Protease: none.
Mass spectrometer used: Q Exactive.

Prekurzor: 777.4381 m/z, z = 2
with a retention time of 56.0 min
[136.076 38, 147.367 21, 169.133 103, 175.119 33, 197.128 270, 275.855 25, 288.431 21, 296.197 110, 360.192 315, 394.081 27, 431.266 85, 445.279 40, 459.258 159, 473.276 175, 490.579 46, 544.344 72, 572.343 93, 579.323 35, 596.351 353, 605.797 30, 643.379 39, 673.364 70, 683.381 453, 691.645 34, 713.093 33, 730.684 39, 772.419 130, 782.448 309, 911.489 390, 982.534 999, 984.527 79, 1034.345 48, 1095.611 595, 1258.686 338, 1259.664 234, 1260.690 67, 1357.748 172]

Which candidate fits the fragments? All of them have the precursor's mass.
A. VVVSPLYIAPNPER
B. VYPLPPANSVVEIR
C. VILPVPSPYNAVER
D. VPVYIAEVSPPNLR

VPVYIAEVSPPNLR (D).

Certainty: very strong
Peak labels: 136.076: Imm-Y; 169.133: a2; 175.119: y1; 197.128: b2; 296.197: b3; 360.192: PVY internal; 431.266: a4; 459.258: b4; 473.276: PVYI internal; 544.344: a5; 572.343: b5; 579.323: y5-NH3; 596.351: y5; 643.379: b6; 683.381: y6; 772.419: b7; 782.448: y7; 911.489: y8; 982.534: y9; 1095.611: y10; 1258.686: y11; 1357.748: y12